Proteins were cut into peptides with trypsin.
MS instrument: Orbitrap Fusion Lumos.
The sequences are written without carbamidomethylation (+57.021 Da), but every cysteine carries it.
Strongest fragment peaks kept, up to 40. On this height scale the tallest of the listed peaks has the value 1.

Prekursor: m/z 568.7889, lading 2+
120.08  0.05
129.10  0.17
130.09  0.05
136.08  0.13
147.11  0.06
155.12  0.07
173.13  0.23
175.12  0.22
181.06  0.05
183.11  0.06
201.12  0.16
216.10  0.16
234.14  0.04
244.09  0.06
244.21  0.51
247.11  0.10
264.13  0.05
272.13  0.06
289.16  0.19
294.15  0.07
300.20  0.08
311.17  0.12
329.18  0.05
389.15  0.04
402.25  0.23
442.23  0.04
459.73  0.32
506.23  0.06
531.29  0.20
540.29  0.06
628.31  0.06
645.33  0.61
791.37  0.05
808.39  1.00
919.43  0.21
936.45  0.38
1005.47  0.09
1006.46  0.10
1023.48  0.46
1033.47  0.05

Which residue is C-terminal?
R, arginine.

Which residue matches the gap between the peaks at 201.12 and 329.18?
They sit 128.06 apart, and that matches glutamine (Q) (residue mass 128.06).

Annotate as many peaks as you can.
136.08 is imm(Y); 173.13 is a2; 175.12 is y1; 183.11 is b2-H2O; 201.12 is b2; 216.10 is int. SQ; 244.09 is int. NE; 272.13 is y2-NH3; 289.16 is y2; 311.17 is b3-H2O; 329.18 is b3; 402.25 is y3; 459.73 is y7-H2O++; 531.29 is y4; 628.31 is y5-NH3; 645.33 is y5; 791.37 is y6-NH3; 808.39 is y6; 919.43 is y7-NH3; 936.45 is y7; 1005.47 is y8-H2O; 1006.46 is y8-NH3; 1023.48 is y8

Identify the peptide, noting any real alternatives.
LSQYNEINR
Chance of being right: 99%

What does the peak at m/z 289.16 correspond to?
m/z 289.16 is due to y2, that is, the last 2 residues (NR), charge 1+.

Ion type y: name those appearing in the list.
y1, y2, y3, y4, y5, y6, y7 and y8.